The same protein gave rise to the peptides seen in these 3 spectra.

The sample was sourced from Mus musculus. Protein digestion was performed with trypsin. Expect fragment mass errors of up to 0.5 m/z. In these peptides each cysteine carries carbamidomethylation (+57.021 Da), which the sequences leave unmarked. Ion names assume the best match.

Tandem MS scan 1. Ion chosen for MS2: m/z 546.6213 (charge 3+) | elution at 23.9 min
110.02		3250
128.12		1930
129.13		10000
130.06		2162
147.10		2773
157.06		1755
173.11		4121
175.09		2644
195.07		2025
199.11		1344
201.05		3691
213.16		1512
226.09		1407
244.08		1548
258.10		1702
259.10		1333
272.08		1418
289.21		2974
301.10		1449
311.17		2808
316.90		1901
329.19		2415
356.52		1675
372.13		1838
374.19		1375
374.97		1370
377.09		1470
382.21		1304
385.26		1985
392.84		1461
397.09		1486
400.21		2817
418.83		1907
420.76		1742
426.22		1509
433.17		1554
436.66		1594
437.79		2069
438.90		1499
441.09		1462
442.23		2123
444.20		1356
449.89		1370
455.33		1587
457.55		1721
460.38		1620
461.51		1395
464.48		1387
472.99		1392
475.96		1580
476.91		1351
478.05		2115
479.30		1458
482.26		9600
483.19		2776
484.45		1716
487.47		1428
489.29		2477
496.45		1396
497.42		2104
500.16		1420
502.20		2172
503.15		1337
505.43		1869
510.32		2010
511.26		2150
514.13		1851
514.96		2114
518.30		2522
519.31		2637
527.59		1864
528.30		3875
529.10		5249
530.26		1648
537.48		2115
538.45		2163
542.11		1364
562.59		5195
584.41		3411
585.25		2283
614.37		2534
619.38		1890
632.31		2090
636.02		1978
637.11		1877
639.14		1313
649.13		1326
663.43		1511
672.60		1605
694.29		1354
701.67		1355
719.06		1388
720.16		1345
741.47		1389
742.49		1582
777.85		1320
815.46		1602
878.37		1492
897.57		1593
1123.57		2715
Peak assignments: {"y1-H2O": 129.13, "y10++": 562.59, "a2": 173.11, "b2": 201.05, "Imm-H": 110.02, "y1": 147.10, "y10": 1123.57, "y4": 511.26, "y11++": 619.38, "y7++": 420.76, "y8 or b9": 897.57, "a3": 244.08, "b3": 272.08, "y6": 741.47, "y3": 374.19}
Best candidate: VTAENPEGVTEHKVK (99%)

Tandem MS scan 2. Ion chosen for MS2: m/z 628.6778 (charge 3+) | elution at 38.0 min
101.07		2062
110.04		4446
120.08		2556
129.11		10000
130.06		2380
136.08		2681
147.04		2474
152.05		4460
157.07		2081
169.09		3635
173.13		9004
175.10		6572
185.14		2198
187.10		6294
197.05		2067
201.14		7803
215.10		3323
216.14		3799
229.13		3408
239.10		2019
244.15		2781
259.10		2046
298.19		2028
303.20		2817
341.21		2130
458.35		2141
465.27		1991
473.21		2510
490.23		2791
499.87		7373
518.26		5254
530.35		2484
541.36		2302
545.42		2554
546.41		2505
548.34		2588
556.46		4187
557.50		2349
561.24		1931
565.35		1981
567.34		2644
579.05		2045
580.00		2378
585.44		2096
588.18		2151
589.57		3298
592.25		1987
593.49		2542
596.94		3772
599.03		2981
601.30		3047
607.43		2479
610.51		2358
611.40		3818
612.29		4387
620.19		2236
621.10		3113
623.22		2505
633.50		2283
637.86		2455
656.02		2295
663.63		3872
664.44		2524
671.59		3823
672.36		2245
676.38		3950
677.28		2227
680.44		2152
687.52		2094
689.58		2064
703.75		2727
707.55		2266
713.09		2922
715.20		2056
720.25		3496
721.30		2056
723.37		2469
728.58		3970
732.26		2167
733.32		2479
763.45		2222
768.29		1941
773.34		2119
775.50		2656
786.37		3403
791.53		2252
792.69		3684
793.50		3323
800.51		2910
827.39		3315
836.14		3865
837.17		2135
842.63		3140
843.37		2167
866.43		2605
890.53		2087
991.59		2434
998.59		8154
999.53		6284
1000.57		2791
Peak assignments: {"a2": 173.13, "y9": 998.59, "b2": 201.14, "y9++": 499.87, "y1": 175.10, "y9 M+1": 999.53, "y10++": 556.46, "y13++": 728.58, "y7": 786.37, "y15++": 842.63, "y5": 601.30, "y2": 303.20, "y4": 473.21, "b15++": 791.53, "b7": 773.34, "y1-H2O": 157.07}
Best candidate: SLVEESQLPDGKKGLQR (99%)

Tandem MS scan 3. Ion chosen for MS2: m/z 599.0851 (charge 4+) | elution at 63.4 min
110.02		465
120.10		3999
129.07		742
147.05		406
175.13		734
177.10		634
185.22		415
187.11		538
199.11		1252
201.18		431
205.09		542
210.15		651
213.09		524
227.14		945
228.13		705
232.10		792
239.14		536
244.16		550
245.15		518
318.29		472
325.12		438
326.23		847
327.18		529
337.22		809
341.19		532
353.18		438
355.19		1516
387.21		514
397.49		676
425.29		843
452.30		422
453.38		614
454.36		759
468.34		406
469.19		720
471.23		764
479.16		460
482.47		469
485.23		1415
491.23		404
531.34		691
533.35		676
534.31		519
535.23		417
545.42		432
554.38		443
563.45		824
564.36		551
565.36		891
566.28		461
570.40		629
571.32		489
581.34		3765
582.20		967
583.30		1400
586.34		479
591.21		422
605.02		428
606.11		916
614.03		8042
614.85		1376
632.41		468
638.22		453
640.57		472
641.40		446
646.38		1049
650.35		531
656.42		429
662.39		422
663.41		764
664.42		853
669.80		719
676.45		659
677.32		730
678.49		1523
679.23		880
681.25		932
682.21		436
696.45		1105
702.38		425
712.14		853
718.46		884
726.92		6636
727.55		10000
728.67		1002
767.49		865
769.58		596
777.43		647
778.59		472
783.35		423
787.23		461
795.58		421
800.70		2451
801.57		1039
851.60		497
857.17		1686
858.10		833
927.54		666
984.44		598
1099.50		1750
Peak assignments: {"y11++": 614.03, "y13++": 726.92, "Imm-F": 120.10, "y14++": 800.70, "y15++": 857.17, "y12++": 678.49, "y13+++": 485.23, "b6": 681.25, "y10++ or b5-NH3": 565.36, "b6-NH3": 664.42, "a3": 326.23, "b3-NH3": 337.22, "b6-H2O": 663.41, "y1": 175.13, "b4": 469.19, "y5": 533.35, "b6 M+1": 682.21, "y6": 662.39}
Best candidate: QKPDIVLFPEPVRVLEGETAR (99%)

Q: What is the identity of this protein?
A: Titin (Ttn, A2ASS6).